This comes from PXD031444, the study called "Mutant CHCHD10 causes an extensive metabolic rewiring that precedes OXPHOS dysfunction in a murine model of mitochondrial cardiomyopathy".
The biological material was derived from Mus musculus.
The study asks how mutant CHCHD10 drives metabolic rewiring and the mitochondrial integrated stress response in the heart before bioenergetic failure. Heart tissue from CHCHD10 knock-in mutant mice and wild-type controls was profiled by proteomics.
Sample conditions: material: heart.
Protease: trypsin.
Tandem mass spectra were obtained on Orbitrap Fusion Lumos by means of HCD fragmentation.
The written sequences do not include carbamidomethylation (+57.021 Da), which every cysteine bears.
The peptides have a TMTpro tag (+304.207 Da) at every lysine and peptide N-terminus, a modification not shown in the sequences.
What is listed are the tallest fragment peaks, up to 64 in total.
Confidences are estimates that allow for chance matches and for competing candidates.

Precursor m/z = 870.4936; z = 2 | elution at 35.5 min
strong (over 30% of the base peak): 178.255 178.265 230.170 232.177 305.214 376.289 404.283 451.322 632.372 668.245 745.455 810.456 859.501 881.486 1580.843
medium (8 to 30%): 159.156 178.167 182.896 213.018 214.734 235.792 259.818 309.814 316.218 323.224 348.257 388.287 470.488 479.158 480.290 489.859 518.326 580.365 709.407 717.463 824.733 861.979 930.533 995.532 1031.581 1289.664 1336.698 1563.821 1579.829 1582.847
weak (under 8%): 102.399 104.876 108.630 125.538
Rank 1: VNNLNATEEK
Estimated probability: 0.99
Chemical formula: C62[13C]14H128N16[15N]4O25 | Calculated mass: 1738.9711 Da | Precursor mass error: +0.9 ppm | Protein match: Superoxide dismutase [Mn], mitochondrial (Sod2, P09671) | Position in protein: 59-68 | Protein's organism: Mus musculus | Neutral mass: 1738.973 Da
Ions assigned:
y1: 451.322
y2: 580.365
y3: 709.407
y4: 810.456
y5: 881.486
y6: 995.532
y9: 1336.698
b1: 404.283
b2: 518.326
b3: 632.372
b4: 745.455
b5: 859.501
b6: 930.533
b7: 1031.581
b9: 1289.664
a1: 376.289
a4: 717.463
precursor-NH3 2+: 861.979
whole tag: 305.214